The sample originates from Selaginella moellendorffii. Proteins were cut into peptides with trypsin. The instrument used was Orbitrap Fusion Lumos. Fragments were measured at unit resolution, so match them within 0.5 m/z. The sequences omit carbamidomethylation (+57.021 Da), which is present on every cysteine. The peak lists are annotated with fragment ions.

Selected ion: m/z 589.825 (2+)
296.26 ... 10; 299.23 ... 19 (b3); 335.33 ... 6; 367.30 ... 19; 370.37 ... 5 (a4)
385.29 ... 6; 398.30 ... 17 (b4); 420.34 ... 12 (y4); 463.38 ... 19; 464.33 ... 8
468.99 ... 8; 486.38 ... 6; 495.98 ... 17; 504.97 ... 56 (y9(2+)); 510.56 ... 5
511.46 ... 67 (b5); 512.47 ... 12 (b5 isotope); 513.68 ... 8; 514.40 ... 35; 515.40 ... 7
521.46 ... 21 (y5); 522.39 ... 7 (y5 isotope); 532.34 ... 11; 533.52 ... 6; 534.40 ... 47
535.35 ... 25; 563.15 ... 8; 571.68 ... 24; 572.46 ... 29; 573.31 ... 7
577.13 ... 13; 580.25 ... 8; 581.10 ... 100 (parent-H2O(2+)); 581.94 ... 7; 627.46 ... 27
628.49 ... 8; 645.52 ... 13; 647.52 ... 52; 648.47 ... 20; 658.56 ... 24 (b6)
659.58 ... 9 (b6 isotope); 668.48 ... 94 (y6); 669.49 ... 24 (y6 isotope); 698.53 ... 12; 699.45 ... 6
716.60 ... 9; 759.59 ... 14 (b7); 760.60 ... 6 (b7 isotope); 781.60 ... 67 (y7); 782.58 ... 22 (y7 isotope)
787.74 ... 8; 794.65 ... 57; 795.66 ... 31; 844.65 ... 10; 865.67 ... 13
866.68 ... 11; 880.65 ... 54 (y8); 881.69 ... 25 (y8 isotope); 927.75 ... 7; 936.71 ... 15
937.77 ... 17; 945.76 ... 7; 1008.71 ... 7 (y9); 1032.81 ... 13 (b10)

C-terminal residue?
Lysine, i.e. K.

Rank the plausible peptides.
GLQVLFTDGTK
How sure: strong

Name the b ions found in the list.
b3, b4, b5, b6, b7 and b10.